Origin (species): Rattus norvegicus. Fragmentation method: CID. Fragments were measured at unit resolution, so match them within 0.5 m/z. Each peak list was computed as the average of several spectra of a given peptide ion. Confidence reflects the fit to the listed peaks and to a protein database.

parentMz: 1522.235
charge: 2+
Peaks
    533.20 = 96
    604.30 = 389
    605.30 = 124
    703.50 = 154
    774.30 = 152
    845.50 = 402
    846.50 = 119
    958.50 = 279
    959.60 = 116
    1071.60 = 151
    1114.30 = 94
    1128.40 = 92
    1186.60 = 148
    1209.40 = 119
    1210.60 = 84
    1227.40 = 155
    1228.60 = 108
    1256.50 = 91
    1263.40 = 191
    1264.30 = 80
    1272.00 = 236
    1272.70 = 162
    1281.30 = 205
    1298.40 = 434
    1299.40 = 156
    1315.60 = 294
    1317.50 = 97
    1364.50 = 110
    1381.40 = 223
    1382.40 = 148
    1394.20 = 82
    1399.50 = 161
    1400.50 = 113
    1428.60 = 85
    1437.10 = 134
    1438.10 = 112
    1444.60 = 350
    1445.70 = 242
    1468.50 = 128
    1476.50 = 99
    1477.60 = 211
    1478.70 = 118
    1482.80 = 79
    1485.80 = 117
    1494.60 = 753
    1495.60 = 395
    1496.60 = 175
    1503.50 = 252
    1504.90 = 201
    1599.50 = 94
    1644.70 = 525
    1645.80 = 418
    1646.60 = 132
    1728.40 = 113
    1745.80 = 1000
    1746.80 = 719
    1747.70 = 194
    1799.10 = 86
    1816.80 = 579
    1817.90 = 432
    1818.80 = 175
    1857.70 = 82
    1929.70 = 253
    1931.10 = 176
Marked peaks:
m/z 533.20: y4
m/z 604.30: y5
m/z 703.50: y6
m/z 774.30: y7
m/z 845.50: y8
m/z 958.50: y9
m/z 1071.60: y10
m/z 1186.60: y11
m/z 1315.60: y12
m/z 1444.60: y13
m/z 1644.70: y15
m/z 1745.80: y16
m/z 1816.80: y17
m/z 1929.70: y18
m/z 1272.00: y23^2+
m/z 1437.10: y26^2+
m/z 1114.30: b10
m/z 1227.40: b11
m/z 1298.40: b12
m/z 1399.50: b13
m/z 1599.50: b15
m/z 1857.70: b17
m/z 1209.40: b11-H2O
m/z 1281.30: b12-NH3
m/z 1381.40: b13-H2O
m/z 1494.60: b14-H2O
m/z 605.30: y5 13C
m/z 846.50: y8 13C
m/z 959.60: y9 13C
m/z 1210.60: b11-H2O 13C
m/z 1228.60: b11 13C
m/z 1299.40: b12 13C
m/z 1400.50: b13 13C
m/z 1445.70: y13 13C
m/z 1495.60: b14-H2O 13C
m/z 1645.80: y15 13C
m/z 1746.80: y16 13C
m/z 1817.90: y17 13C
Shortlist:
1. AVSNEPEEEELATLSEEDIIAAVAAWEK (confidence 0.99)
Formula: C132H207N31O51
Calculated mass: 3042.4557 Da
Matched intensity: 75%
Backbone bonds with an ion: 16 of 27
Order not shown by the fragments: A1-V2, S3-E5, P6-E10, L14-S15, A25-K28